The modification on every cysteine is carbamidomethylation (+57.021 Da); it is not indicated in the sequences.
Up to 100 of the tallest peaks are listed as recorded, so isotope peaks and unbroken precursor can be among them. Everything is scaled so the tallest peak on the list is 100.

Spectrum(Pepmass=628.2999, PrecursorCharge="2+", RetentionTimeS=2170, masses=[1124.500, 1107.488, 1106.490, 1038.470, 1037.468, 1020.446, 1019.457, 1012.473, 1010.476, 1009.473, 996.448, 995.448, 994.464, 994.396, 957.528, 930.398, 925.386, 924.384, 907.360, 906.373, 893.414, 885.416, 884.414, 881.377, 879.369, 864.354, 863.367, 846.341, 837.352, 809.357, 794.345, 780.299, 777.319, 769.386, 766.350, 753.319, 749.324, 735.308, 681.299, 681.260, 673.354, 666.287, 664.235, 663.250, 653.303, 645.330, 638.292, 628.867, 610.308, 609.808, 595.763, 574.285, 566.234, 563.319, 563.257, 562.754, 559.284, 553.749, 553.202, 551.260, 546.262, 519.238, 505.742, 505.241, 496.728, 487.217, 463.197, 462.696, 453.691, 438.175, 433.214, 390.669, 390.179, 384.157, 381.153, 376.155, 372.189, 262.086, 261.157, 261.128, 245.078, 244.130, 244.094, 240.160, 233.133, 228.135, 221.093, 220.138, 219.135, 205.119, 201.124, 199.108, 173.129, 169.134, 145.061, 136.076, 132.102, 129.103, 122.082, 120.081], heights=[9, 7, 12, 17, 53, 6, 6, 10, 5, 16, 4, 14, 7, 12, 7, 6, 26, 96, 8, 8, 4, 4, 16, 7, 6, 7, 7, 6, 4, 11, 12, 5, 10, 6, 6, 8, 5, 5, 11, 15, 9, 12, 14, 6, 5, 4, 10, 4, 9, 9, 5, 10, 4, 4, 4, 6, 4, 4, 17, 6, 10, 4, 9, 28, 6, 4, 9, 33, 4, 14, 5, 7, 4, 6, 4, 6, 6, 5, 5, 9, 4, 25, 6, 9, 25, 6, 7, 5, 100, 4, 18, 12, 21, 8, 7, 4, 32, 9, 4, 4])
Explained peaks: y(1) (132.10) | y(2) (219.14) | y(7) (769.39) | y(8) (884.41) | y(9) (1012.47) | b(2) (145.06) | b(3) (244.13) | b(4) (372.19) | b(5) (487.22) | b(7) (681.30) | b(8) (809.36) | b(9) (924.38) | b(9) 2+ (462.70) | b(10) (1037.47) | b(10) 2+ (519.24) | b(11) (1124.50) | b(11) 2+ (562.75) | y(2)-H2O (201.12) | y(9)-H2O (994.46) | y(9)-NH3 (995.45) | b(9)-H2O (906.37) | b(9)-NH3 (907.36) | b(9)-H2O 2+ (453.69) | b(10)-H2O (1019.46) | b(10)-NH3 (1020.45) | b(11)-H2O (1106.49) | b(11)-H2O 2+ (553.75) | a(7) (653.30) | a(10) (1009.47) | int VQ (228.14) | int QD (244.09) | int HQD (381.15) | int QDGH (438.18) | y(2) iso1 (220.14) | b(9) 2+ iso1 (463.20) | b(11) 2+ iso1 (563.26) | y(8) iso1 (885.42) | b(9) iso1 (925.39) | y(9)-NH3 iso1 (996.45) | a(10) iso1 (1010.48) | b(10) iso1 (1038.47) | b(11)-H2O iso1 (1107.49)
Interpretation: SGVQDGHQDISL
Assignment confidence: almost certain
Mods: none
Calculated monoisotopic mass: 1254.5840 Da
Mass error: +1.0 ppm
Intensity explained: 58%
Protein match: Collagen alpha-1(XVIII) chain (COL18A1, P39060)
Protein positions: 541-552
Taxon: Homo sapiens
Observed mass: 1254.585 Da
Residues the ladder does not order: S1-G2, G6-H7

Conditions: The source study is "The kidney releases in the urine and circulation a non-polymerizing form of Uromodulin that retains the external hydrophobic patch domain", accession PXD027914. Sample organism: Homo sapiens. Sample details: method: Orbitrap Fusion Lumos, chymotrypsin digest, EThcD. Digestion was done with chymotrypsin. Dissociation method: HCD.